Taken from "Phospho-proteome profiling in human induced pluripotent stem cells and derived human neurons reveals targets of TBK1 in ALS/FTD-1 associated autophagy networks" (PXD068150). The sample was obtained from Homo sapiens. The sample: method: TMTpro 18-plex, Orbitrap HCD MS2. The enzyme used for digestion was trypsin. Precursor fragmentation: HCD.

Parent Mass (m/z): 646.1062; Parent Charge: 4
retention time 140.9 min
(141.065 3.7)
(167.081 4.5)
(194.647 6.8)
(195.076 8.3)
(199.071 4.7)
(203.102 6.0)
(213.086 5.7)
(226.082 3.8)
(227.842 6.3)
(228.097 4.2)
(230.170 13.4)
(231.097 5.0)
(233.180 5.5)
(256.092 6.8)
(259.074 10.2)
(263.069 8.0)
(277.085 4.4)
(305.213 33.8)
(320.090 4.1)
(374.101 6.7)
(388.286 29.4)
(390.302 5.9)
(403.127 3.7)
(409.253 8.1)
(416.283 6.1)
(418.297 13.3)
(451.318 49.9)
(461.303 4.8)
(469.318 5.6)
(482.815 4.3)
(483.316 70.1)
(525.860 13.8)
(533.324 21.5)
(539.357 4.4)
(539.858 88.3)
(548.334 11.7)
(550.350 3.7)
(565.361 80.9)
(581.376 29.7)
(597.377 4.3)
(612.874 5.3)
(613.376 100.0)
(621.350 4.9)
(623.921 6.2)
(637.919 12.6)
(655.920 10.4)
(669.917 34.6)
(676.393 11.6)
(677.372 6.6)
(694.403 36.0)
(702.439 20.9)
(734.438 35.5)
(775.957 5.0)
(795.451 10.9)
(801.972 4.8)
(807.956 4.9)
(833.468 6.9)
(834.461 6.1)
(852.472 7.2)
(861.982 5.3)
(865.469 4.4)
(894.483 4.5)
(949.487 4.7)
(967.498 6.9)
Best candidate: (tmtpro)-IDK(tmtpro)LM(ox)IEM(ox)DGTENK(tmtpro)
Estimated confidence: very strong
Modified residues: a TMTpro tag on the N-terminus, a TMTpro tag on K3, oxidation on M5, oxidation on M8 and a TMTpro tag on K14
Molecular formula: C92[13C]21H192N20[15N]6O36S2
Monoisotopic mass: 2580.3961 Da
Share of listed intensity explained: 71%
Bonds covered: 13 of 13
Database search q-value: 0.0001
Source protein: Alpha-enolase (ENO1, P06733)
Residues: 90-103
Species: Homo sapiens
Precursor neutral mass: 2580.396 Da
Order taken from the database: none
Fragment assignments: 203.10 (internal-TE-CO), 213.09 (internal-TE-H2O), 231.10 (internal-TE), 259.07 (internal-EM(ox)-H2O), 263.07 (internal-M(ox)D), 277.09 (internal-EM(ox)), 305.21 (cleaved tag), 320.09 (internal-M(ox)DG), 390.30 (a1), 418.30 (b1), 451.32 (y1), 483.32 (b3++), 533.32 (b2), 539.86 (b4++), 548.33 (y2-NH3), 565.36 (y2), 613.38 (b5++), 669.92 (b6++), 676.39 (y3-H2O), 677.37 (y3-NH3), 694.40 (y3), 734.44 (b7++), 795.45 (y4), 807.96 (b8++), 834.46 (y5-H2O), 852.47 (y5), 865.47 (b9++), 949.49 (y6-H2O), 967.50 (y6)